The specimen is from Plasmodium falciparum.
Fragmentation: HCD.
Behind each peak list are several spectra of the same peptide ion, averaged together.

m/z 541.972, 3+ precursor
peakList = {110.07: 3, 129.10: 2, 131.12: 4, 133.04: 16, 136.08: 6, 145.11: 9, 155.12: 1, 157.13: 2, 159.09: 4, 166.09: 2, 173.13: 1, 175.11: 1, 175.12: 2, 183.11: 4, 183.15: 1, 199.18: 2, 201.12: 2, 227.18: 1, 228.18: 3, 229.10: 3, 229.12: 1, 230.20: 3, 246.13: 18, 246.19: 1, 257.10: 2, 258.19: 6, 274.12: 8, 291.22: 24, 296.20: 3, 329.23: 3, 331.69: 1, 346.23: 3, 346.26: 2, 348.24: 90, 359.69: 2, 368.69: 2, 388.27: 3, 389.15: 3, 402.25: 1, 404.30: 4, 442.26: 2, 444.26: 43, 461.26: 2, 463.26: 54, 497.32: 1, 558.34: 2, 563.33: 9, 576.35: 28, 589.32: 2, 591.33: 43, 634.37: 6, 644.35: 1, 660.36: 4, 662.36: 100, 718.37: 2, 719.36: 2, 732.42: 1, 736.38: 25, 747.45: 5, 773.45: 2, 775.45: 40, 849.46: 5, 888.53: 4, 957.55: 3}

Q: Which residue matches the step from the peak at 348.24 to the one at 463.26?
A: The gap equals 115.02 and corresponds to aspartate (D), which has a residue mass of 115.03.

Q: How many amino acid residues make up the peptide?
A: Residues: 12.

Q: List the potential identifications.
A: [iTRAQ4plex]-LADFALLC[Carbamidomethyl]LDGK[iTRAQ4plex] (almost certain)

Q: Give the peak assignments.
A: 291.22 -> y1+ | 348.24 -> y2+ | 463.26 -> y3+ | 576.35 -> y4+ | 736.38 -> y5+ | 368.69 -> y5++ | 849.46 -> y6+ | 258.19 -> b1+ | 329.23 -> b2+ | 444.26 -> b3+ | 591.33 -> b4+ | 662.36 -> b5+ | 775.45 -> b6+ | 888.53 -> b7+ | 558.34 -> y4-H2O+ | 718.37 -> y5-H2O+ | 719.36 -> y5-NH3+ | 359.69 -> y5-H2O++ | 644.35 -> b5-H2O+ | 230.20 -> a1+ | 563.33 -> a4+ | 634.37 -> a5+ | 747.45 -> a6+ | 199.18 -> internal LL-CO | 201.12 -> internal LD-CO | 227.18 -> internal LL | 229.12 -> internal LD | 246.13 -> internal LC[Carbamidomethyl]-CO | 274.12 -> internal LC[Carbamidomethyl] | 389.15 -> internal C[Carbamidomethyl]LD | 133.04 -> immonium C(cam) | 145.11 -> intact tag

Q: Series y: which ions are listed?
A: y1, y2, y3, y4, y5 and y6.

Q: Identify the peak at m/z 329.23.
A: The peak at m/z 329.23 is assigned to b2+, which represents the first 2 residues (LA), charge 1+.